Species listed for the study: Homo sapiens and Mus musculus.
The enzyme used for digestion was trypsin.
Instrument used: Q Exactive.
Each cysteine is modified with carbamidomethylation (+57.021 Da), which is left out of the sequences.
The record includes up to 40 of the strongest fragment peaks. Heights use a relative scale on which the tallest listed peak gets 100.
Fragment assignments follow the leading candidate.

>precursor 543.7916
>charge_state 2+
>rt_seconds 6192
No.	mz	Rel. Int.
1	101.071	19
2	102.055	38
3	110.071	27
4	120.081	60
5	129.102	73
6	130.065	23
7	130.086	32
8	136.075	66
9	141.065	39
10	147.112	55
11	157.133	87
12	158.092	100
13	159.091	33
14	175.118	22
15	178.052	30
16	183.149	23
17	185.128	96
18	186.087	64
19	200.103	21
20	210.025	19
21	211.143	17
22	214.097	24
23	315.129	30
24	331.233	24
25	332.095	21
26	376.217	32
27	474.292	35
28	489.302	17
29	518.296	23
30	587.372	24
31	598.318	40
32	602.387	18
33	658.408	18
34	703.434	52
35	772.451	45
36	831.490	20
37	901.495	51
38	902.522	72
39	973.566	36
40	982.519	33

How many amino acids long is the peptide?
Number of residues: 10.

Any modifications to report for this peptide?
Yes, it is modified: methylation on E7.

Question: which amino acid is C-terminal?
The residue is lysine (K).

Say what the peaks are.
147.112 y1 +K, 331.233 y3 +AL, 474.292 y4 +E(+14.02), 587.372 y5 +I, 658.408 y6 +A, 772.451 y7 +N, 901.495 y8 +E, 186.087 b2 +NA, 315.129 b3 +E, 129.102 y1-H2O, 130.086 y1-NH3, 158.092 a2, 102.055 E immonium

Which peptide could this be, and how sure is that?
NAENAIE(+14.02)ALK 0.90